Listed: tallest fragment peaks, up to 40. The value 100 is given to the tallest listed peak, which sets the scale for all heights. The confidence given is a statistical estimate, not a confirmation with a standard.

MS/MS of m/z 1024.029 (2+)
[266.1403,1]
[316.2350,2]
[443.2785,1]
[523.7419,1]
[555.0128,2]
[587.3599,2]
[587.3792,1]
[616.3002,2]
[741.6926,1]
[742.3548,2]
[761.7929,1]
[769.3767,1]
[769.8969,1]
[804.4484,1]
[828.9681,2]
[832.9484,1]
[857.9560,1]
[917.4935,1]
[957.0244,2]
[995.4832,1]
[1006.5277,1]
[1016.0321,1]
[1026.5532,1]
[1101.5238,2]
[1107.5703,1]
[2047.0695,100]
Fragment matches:
587.36	y5
1107.57	b9
Call: VDC[Carbamidomethyl]QLLQHLHSENKLGR, probability 0.60; another sequence or form, probability 0.40
Measured neutral mass: 2046.043 Da

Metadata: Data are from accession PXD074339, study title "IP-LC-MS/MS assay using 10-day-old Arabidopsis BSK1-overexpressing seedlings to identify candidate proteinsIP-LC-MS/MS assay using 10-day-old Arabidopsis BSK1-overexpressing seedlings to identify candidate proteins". This sample is of Arabidopsis thaliana origin. Experimental condition: material: seedlings; time: 10 days; extract: anti-GFP immunoprecipitation. The peptides come from proteins digested with trypsin. Instrument: timsTOF Pro, CID.